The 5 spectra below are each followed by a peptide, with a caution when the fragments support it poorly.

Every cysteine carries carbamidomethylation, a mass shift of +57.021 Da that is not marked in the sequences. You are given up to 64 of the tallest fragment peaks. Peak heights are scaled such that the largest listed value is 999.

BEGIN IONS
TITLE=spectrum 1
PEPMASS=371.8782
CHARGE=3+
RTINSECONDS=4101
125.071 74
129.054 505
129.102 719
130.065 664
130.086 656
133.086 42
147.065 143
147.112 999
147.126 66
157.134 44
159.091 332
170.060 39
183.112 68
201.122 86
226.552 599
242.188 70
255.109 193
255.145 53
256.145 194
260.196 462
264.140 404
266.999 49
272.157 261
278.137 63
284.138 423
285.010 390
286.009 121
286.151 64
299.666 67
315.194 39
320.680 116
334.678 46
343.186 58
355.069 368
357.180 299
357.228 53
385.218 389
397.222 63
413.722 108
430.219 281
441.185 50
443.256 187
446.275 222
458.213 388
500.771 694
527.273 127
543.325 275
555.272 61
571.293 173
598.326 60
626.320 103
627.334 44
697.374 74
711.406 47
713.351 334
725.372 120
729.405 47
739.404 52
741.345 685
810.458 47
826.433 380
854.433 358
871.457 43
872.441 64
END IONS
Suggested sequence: LDRWPWLK
Assignment confidence: 99%
Modifications: none; Calculated mass: 1112.6131 Da; Share of listed intensity explained: 46%; Bond coverage: 7 of 7; Taxon: Fervidobacterium changbaicum; Neutral mass: 1112.613 Da
Fragment ions:
- y1-H2O+, 129.102
- y1-NH3+, 130.086
- y1+, 147.112
- imm. W, 159.091
- a2+, 201.122
- y2+, 260.196
- b4++, 286.151
- b5++, 334.678
- b3+, 385.218
- internal PWL, 397.222
- y6++, 443.256
- y3+, 446.275
- internal DRW, 458.213
- y7++, 500.771
- y4+, 543.325
- b4+, 571.293
- internal RWPW, 626.320
- y5+, 729.405
- a6+, 826.433
- b6+, 854.433

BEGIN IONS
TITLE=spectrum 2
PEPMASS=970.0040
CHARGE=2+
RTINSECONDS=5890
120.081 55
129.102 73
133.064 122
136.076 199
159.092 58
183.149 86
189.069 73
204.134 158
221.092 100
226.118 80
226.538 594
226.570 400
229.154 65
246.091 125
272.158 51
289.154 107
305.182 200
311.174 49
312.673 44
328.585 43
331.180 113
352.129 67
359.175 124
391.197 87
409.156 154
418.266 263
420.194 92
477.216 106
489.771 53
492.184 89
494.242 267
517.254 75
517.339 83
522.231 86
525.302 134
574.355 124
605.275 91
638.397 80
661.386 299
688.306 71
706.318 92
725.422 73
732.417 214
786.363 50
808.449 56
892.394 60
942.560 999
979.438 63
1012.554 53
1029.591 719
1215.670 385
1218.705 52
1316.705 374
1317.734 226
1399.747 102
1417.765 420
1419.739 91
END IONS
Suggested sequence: YGMGLTTWSPLASGVLTGK
Assignment confidence: 99%
Modifications: none; Calculated mass: 1937.9921 Da; Share of listed intensity explained: 68%; Bond coverage: 15 of 18; Taxon: Fervidobacterium changbaicum; Neutral mass: 1937.993 Da
Fragment ions:
- y1-H2O+, 129.102
- imm. Y, 136.076
- imm. W, 159.092
- internal GM, 189.069
- y2+, 204.134
- b2+, 221.092
- internal GMG, 246.091
- internal GLT, 272.158
- y3+, 305.182
- b3+, 352.129
- internal GMGL, 359.175
- b4+, 409.156
- y4+, 418.266
- a5+, 494.242
- y5+, 517.339
- b5+, 522.231
- internal PLASGV, 525.302
- y6+, 574.355
- b6-H2O+, 605.275
- y7+, 661.386
- b7-H2O+, 706.318
- y8+, 732.417
- b8-H2O+, 892.394
- y10+, 942.560
- b9-H2O+, 979.438
- y11-NH3+, 1012.554
- y11+, 1029.591
- y12+, 1215.670
- y13+, 1316.705
- y14-H2O+, 1399.747
- y14+, 1417.765

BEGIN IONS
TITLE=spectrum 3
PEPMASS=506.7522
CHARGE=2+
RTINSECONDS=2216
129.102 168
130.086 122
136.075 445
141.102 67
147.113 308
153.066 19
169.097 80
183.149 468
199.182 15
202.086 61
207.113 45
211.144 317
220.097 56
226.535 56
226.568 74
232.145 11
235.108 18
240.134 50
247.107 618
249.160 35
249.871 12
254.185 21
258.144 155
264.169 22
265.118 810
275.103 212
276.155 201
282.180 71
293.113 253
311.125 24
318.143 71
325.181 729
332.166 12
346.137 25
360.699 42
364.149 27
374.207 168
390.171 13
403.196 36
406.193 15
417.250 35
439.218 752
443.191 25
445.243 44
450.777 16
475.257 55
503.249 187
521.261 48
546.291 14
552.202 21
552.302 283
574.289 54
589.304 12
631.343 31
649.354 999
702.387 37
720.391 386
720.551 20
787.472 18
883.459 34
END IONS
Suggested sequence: EYAPIYEK
Assignment confidence: 50%
Runners-up: EYAPLYEK (confidence 50%)
Neutral mass: 1011.490 Da
Fragment ions (top candidate):
- y1-H2O+, 129.102
- y1-NH3+, 130.086
- imm. Y, 136.075
- internal AP-CO, 141.102
- y1+, 147.113
- internal AP, 169.097
- internal PI-CO, 183.149
- internal YA-CO, 207.113
- internal PI, 211.144
- internal YA, 235.108
- y2-H2O+, 258.144
- a2+, 265.118
- b2-H2O+, 275.103
- y2+, 276.155
- internal API, 282.180
- b2+, 293.113
- y5++, 325.181
- b3-H2O+, 346.137
- y6++, 360.699
- b3+, 364.149
- internal PIY, 374.207
- internal IYE, 406.193
- y3+, 439.218
- b4-H2O+, 443.191
- internal YAPI, 445.243
- internal PIYE, 503.249
- a5+, 546.291
- y4+, 552.302
- b5+, 574.289
- y5-H2O+, 631.343
- y5+, 649.354
- y6-H2O+, 702.387
- y6+, 720.391
- y7+, 883.459

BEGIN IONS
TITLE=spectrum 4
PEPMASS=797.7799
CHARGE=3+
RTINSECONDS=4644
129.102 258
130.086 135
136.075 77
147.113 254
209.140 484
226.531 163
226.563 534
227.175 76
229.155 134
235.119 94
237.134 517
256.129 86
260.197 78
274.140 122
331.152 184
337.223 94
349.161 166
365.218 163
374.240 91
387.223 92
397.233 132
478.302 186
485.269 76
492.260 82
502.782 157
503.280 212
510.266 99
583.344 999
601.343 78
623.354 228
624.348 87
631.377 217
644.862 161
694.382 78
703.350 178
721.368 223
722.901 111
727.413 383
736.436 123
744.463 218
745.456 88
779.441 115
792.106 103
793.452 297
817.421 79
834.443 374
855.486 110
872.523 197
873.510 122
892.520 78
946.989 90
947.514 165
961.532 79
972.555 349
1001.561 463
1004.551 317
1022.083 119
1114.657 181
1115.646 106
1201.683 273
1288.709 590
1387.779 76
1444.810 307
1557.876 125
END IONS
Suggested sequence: NPHVSSVILGVSSLEQLKENIK
Assignment confidence: 99%
Modifications: none; Calculated mass: 2390.3169 Da; Share of listed intensity explained: 69%; Bond coverage: 18 of 21; Taxon: Fervidobacterium changbaicum; Neutral mass: 2390.318 Da
Fragment ions:
- y1-H2O+, 129.102
- y1-NH3+, 130.086
- y1+, 147.113
- internal HV-CO, 209.140
- internal IL, 227.175
- internal PH, 235.119
- internal HV, 237.134
- internal VSS-H2O, 256.129
- y2+, 260.197
- internal VSS, 274.140
- b3-H2O+, 331.152
- b3+, 349.161
- y3+, 374.240
- internal SSVI, 387.223
- y4-H2O+, 485.269
- b10++, 502.782
- y4+, 503.280
- y10++, 601.343
- y5+, 631.377
- y11++, 644.862
- y12++, 694.382
- b7-H2O+, 703.350
- b7+, 721.368
- y13++, 722.901
- y20+++, 727.413
- y6+, 744.463
- y14++, 779.441
- prec-NH3+++, 792.106
- b8-NH3+, 817.421
- b8+, 834.443
- y7-NH3+, 855.486
- y7+, 872.523
- b9+, 947.514
- y18++, 972.555
- y8+, 1001.561
- b10+, 1004.551
- y19++, 1022.083
- y9+, 1114.657
- y10+, 1201.683
- y11+, 1288.709
- y12+, 1387.779
- y13+, 1444.810
- y14+, 1557.876

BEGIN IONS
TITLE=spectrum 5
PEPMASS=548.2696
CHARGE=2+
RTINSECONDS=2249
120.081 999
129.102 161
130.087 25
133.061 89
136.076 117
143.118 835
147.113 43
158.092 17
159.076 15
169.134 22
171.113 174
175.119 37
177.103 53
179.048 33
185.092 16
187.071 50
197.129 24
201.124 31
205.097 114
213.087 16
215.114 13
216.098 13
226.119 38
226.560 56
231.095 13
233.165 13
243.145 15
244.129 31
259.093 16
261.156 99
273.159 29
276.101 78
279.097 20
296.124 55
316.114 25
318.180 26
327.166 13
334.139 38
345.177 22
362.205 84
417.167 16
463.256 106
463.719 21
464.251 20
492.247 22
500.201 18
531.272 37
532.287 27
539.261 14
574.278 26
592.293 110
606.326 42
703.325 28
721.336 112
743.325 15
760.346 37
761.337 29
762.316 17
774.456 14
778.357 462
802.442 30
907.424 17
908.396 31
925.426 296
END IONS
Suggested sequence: GIFGEETTNK
Assignment confidence: 99%
Modifications: none; Calculated mass: 1094.5244 Da; Share of listed intensity explained: 79%; Bond coverage: 7 of 9; Taxon: Fervidobacterium changbaicum; Neutral mass: 1094.525 Da
Fragment ions:
- imm. F, 120.081
- y1-H2O+, 129.102
- y1-NH3+, 130.087
- a2+, 143.118
- y1+, 147.113
- internal GE-CO, 159.076
- b2+, 171.113
- internal FG-CO, 177.103
- internal GE, 187.071
- internal FG, 205.097
- internal ET-H2O, 213.087
- internal TN, 216.098
- internal ET, 231.095
- y2-H2O+, 243.145
- y2-NH3+, 244.129
- internal EE, 259.093
- y2+, 261.156
- internal GEE, 316.114
- b3+, 318.180
- internal FGE, 334.139
- y3-NH3+, 345.177
- y3+, 362.205
- prec-H2O++, 539.261
- y5-H2O+, 574.278
- y5+, 592.293
- y6-H2O+, 703.325
- y6+, 721.336
- y7-H2O+, 760.346
- y7-NH3+, 761.337
- y7+, 778.357
- y8-H2O+, 907.424
- y8-NH3+, 908.396
- y8+, 925.426

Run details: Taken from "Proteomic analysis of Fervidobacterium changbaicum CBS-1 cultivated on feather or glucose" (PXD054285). The material is from Fervidobacterium changbaicum. Recorded for this sample: strain: CBS-1; genome: CP026721. Cleaved with trypsin. Spectra from Orbitrap Exploris 480.